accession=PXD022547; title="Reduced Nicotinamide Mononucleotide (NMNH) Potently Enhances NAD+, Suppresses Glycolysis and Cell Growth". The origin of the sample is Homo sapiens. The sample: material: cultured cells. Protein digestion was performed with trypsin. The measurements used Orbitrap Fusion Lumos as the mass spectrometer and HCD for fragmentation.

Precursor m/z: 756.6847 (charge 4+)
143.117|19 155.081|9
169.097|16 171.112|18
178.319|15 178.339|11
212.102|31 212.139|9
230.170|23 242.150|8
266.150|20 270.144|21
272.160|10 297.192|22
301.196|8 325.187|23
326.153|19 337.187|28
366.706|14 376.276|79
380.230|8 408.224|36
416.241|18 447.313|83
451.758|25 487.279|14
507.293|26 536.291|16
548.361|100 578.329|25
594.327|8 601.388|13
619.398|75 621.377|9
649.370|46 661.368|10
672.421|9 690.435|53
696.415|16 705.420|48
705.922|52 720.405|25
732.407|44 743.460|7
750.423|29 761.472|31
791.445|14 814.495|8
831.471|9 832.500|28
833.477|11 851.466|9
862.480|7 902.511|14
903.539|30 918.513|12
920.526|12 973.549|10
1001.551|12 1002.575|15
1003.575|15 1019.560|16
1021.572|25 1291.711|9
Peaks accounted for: 143.117 (a(2)), 155.081 (int(PG)), 169.097 (int(PA)), 171.112 (b(2)), 212.102 (int(PGG)), 230.170 (tag ion), 242.150 (int(AAV)), 266.150 (int(PPA)), 270.144 (int(TPA)), 272.160 (b(3)), 301.196 (y(4)-H2O^2), 325.187 (int(PGGL)), 326.153 (int(PPM)), 337.187 (int(PPAA)), 376.276 (y(1)), 408.224 (int(PPAAA)), 447.313 (y(2)), 507.293 (int(PPAAAV)), 536.291 (int(PPMPL)), 548.361 (y(3)), 601.388 (y(4)-H2O), 619.398 (y(4)), 649.370 (int(PPMPLL)), 672.421 (y(5)-H2O), 690.435 (y(5)), 696.415 (y(14)-H2O^2), 705.420 (y(14)^2), 705.922 (y(14)^2 13C), 743.460 (y(6)-H2O), 761.472 (y(6)), 814.495 (y(7)-H2O), 902.511 (b(9)-H2O), 903.539 (y(8)), 920.526 (b(9)), 1021.572 (b(10))
Top candidate: AVTPPMPLLTPATPGGLPPAAAVAAAAATAK(+229.16) (confidence 90%)
PTMs: a TMT 6/10/11-plex tag on K31; Chemical formula: C135[13C]4H232N33[15N]O38S; Precursor error: +0.2 ppm; Share of listed intensity explained: 70%; Bonds covered: 12 of 30; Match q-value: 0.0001; Source protein: Poly(U)-binding-splicing factor PUF60 (PUF60, Q9UHX1); Residues: 302-332; Taxon: Homo sapiens; Neutral mass: 3022.710 Da